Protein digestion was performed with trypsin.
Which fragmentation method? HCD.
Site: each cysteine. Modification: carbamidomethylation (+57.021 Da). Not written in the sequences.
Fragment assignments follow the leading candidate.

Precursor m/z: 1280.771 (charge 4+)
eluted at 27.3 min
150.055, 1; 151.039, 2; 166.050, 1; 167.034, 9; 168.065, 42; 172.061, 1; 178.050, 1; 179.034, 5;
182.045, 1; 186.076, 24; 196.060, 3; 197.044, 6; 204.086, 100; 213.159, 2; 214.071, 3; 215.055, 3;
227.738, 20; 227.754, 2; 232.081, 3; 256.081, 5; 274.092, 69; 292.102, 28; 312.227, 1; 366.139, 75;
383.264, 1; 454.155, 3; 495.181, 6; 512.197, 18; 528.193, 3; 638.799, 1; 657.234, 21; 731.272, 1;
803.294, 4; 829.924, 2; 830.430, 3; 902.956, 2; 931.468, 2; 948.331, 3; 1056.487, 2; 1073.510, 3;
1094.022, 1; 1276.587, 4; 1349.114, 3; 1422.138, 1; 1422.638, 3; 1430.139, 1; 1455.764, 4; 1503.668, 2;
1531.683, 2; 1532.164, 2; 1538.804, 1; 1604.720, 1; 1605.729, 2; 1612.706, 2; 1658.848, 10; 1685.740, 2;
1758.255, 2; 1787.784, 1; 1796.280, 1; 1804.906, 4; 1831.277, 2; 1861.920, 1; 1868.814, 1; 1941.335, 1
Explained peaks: [(1073.510, "y10"), (213.159, "b2 +VL"), (312.227, "b3 +V"), (383.264, "b4 +A"), (1056.487, "y10-NH3"), (168.065, "HexNAc-2H2O oxonium"), (186.076, "HexNAc-H2O oxonium"), (204.086, "HexNAc oxonium"), (274.092, "NeuAc-H2O oxonium"), (292.102, "NeuAc oxonium"), (366.139, "HexHexNAc oxonium"), (512.197, "HexHexNAcFuc oxonium"), (528.193, "Hex2HexNAc oxonium"), (657.234, "HexHexNAcNeuAc oxonium"), (829.924, "Y1++"), (902.956, "Y1+Fuc++"), (931.468, "Y2++"), (1455.764, "Y0"), (1658.848, "Y1"), (1804.906, "Y1+Fuc"), (1861.920, "Y2"), (830.430, "Y1++ isotope")]
Candidates:
  VLVAPPSEEAN[+3663.2856]TTK as its M+1 isotope	0.90
Chemical formula: C203H332N26O124 | Monoisotopic mass: 5118.0473 Da | Matched intensity: 78% | Bonds covered: 3 of 13 | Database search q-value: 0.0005 | Observed mass: 5119.055 Da (M+1 peak)